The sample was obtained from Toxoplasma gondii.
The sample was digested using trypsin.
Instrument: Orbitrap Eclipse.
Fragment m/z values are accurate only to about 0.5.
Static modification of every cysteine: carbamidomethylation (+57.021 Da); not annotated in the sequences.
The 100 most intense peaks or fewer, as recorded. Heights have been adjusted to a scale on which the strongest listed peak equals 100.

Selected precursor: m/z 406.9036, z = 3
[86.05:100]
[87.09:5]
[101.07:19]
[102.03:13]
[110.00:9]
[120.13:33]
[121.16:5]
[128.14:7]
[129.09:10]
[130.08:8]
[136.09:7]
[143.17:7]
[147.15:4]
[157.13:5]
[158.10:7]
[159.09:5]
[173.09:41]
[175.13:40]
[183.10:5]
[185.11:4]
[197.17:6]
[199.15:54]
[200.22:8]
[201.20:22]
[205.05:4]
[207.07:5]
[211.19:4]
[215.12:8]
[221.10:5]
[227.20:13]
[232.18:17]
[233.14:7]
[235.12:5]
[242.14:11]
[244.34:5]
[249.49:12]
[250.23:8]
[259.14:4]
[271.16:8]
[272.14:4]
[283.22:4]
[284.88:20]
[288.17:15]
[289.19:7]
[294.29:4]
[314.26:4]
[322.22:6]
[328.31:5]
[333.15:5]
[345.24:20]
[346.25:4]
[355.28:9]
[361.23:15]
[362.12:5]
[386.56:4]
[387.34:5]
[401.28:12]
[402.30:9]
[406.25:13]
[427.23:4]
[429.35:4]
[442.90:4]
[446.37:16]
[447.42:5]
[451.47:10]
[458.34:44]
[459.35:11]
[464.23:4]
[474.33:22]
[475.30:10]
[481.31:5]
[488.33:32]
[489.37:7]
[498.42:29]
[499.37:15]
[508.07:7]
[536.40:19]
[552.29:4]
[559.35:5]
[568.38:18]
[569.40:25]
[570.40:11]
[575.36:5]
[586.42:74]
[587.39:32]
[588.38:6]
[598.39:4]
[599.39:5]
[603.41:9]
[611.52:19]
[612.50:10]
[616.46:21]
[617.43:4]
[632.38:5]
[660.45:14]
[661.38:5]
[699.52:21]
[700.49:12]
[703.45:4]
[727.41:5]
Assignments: 86.05: L/I immonium | 458.34: y9^2 | 175.13: y1 | 120.13: F immonium | 488.33: y4 | 201.20: y3^2 | 474.33: b4 | 616.46: y6 | 361.23: b3 | 288.17: y2 | 660.45: b6 | 401.28: y3 | 129.09: a1 | 603.41: b5 | 489.37: y4 13C | 661.38: b6 13C | 559.35: y5 | 157.13: y1-H2O | 362.12: b3 13C | 617.43: y6 13C
First choice: RFGLEGASLLR (99%)
Mods: none; Mass error: +0.7 ppm; Source protein: NUP210 Ig-like domain-containing protein (TGME49_297745, S8GJZ6); Species: Toxoplasma gondii; Stretches of unproven order: R1-F2